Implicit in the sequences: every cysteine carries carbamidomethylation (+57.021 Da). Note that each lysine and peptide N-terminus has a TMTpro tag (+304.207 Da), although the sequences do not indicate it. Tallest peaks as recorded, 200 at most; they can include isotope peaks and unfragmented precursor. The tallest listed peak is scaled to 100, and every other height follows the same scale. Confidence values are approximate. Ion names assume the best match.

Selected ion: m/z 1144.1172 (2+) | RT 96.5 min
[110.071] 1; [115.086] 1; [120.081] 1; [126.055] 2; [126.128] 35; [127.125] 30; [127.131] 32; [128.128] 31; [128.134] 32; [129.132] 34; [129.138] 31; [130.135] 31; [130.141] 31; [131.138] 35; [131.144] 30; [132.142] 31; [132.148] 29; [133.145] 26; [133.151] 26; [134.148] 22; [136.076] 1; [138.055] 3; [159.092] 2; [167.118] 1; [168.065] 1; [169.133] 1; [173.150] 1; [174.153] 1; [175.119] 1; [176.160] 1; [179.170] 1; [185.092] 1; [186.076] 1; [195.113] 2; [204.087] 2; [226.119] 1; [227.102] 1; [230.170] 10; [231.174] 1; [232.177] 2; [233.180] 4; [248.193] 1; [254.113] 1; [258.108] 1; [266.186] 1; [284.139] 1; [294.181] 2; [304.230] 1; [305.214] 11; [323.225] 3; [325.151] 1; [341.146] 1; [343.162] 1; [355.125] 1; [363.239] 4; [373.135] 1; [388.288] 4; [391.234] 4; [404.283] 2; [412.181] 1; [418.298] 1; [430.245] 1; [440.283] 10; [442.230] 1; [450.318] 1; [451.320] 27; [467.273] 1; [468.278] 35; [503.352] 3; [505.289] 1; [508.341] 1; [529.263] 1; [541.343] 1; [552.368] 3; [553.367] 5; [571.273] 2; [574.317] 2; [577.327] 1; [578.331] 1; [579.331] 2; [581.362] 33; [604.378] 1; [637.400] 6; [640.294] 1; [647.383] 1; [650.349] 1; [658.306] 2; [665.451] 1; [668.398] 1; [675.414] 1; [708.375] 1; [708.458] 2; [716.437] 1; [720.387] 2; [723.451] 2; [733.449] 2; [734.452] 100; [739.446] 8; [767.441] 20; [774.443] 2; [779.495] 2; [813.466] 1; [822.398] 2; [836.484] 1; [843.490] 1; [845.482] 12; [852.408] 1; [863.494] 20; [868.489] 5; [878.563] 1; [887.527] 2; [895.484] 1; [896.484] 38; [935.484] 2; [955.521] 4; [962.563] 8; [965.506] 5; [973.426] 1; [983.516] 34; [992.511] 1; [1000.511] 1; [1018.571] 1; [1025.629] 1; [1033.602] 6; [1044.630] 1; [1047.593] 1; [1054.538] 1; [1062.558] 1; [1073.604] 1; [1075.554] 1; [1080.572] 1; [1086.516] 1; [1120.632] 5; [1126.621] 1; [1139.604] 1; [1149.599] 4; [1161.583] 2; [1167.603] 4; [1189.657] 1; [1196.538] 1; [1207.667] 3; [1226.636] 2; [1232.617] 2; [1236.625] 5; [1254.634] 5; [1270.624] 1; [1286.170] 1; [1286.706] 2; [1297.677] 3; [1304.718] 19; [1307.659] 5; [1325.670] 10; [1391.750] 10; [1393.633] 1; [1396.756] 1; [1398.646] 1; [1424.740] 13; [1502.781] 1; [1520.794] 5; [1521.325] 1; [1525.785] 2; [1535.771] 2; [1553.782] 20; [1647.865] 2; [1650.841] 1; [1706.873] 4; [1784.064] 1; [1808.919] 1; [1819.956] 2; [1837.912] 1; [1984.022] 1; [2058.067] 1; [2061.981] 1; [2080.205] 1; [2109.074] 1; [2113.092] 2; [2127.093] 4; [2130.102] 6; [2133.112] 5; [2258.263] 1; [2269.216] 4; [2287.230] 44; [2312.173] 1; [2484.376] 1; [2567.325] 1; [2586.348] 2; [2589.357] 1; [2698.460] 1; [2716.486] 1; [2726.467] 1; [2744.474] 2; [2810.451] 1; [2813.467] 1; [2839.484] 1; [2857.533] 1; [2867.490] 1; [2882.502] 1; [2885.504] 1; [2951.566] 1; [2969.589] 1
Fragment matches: 126.128 [reporter], 127.125 [reporter], 127.131 [reporter], 128.128 [reporter], 128.134 [reporter], 129.132 [reporter], 129.138 [reporter], 130.135 [reporter], 130.141 [reporter], 131.138 [reporter], 131.144 [reporter], 132.142 [reporter], 132.148 [reporter], 133.145 [reporter], 133.151 [reporter], 134.148 [reporter], 136.076 [imm(Y)], 159.092 [imm(W)], 185.092 [internal SP], 227.102 [internal EP], 284.139 [internal PW], 305.214 [whole tag], 343.162 [internal PSSA], 440.283 [a1], 442.230 [internal PSSAV], 451.320 [y1], 468.278 [b1], 553.367 [a2], 571.273 [internal PSSAVE], 581.362 [b2], 637.400 [y2], 716.437 [y3-H2O], 734.452 [y3], 739.446 [a3], 767.441 [b3], 845.482 [y4-H2O], 863.494 [y4], 868.489 [a4], 896.484 [b4], 955.521 [a5], 962.563 [y5], 965.506 [b5-H2O], 983.516 [b5], 1033.602 [y6], 1062.558 [b6-H2O], 1080.572 [b6], 1120.632 [y7], 1139.604 [a7], 1149.599 [b7-H2O], 1167.603 [b7], 1189.657 [y8-H2O], 1207.667 [y8], 1226.636 [a8], 1236.625 [b8-H2O], 1254.634 [b8], 1286.706 [y9-H2O], 1297.677 [a9], 1304.718 [y9], 1307.659 [b9-H2O], 1325.670 [b9], 1391.750 [y10], 1424.740 [b10], 1502.781 [y11-H2O], 1520.794 [y11], 1525.785 [a11], 1535.771 [b11-H2O], 1553.782 [b11], 1650.841 [b12], 1706.873 [y12], 1819.956 [y13], 2287.230 [parent]
Proposed peptide: YLWESPSSAVEPWK
Confidence: 99%
PTMs: only the fixed ones
Formula: C96[13C]14H161N19[15N]4O29
Calculated monoisotopic mass: 2286.2182 Da
Mass error: +0.7 ppm
Share of listed intensity explained: 85%
Bond coverage: 13 of 13
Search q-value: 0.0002
Residues whose order the peaks leave open: none

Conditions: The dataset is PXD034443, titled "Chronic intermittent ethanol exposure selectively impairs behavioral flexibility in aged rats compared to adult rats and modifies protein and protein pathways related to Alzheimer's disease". Sampled organism(s): Rattus norvegicus. Experimental condition: material: hippocampus; time: young adult (8 weeks old at start); tmt mix: ethanol gavage and water gavage rats; fraction: 9. Peptides were generated by digestion with trypsin. Instrument: Q Exactive HF.